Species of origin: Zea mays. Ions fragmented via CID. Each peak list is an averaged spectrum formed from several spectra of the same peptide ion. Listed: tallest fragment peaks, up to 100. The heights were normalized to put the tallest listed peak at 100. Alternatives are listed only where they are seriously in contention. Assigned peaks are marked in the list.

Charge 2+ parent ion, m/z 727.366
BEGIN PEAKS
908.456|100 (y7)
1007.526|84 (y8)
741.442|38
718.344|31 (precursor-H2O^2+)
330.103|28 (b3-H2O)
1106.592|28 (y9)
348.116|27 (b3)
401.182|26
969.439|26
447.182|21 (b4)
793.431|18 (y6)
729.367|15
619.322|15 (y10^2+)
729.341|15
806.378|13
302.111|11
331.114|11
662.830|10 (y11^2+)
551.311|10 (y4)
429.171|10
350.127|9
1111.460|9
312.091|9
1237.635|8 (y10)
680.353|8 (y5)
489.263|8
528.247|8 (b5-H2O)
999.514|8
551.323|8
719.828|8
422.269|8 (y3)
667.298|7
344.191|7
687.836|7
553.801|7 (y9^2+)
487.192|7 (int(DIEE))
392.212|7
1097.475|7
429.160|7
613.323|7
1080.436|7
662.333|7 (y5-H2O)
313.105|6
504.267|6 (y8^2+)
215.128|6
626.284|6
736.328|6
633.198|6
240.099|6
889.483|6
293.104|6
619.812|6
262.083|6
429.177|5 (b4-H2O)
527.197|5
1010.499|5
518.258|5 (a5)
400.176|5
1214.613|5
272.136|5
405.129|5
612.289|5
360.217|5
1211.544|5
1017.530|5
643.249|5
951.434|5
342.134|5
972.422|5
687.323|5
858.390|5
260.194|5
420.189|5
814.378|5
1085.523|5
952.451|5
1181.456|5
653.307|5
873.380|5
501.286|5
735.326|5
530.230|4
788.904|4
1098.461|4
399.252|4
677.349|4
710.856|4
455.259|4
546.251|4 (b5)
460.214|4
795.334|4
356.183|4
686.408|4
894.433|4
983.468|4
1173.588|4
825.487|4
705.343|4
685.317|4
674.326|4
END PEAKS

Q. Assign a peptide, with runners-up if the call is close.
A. ESMVVDIEEFKK (near certain)

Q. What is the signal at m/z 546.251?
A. m/z 546.251 = b5; the first 5 residues (ESMVV), charge 1+.

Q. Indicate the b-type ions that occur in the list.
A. b3, b4 and b5.

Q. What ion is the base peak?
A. m/z 908.456, ion y7, the last 7 residues (DIEEFKK), charge 1+.